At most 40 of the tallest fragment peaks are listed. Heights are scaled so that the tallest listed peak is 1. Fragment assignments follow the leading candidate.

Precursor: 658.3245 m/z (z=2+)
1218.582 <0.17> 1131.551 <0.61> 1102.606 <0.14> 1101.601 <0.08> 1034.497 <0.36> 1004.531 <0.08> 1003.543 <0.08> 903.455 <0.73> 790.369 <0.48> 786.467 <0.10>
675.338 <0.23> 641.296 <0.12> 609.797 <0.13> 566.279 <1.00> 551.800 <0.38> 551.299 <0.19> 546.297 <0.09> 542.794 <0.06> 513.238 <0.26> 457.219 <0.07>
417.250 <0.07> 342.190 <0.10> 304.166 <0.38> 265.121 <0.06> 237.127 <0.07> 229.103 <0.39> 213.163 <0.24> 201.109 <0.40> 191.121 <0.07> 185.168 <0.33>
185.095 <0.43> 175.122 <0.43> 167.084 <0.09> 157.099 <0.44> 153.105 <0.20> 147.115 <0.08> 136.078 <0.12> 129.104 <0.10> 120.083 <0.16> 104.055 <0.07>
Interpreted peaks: 104.055 -> imm(M); 157.099 -> a2; 167.084 -> b2-H2O; 175.122 -> y1; 185.095 -> b2; 201.109 -> int PM-CO; 229.103 -> int PM; 304.166 -> y2; 342.190 -> int PML; 417.250 -> y3; 457.219 -> int PMLD; 546.297 -> y4; 566.279 -> y9++; 609.797 -> y10++; 675.338 -> y5; 790.369 -> y6; 903.455 -> y7; 1034.497 -> y8; 1131.551 -> y9; 1218.582 -> y10
Best hit: PSPMLDEEIER
Match probability: 0.99
Elemental formula: C55H90N14O21S
Theoretical neutral mass: 1314.6126 Da
Mass error: +16.6 ppm
Matched intensity: 70%
Backbone bonds with an ion: 10 of 10
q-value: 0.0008
Species: Brochothrix thermosphacta

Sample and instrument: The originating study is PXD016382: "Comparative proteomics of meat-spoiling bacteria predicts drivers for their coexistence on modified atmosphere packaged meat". Recorded for this sample: material: bacterial cells; medium: meat simulation medium; time: exponential growth phase. enzyme=trypsin. Instrument and fragmentation method: Q Exactive HF-X, HCD.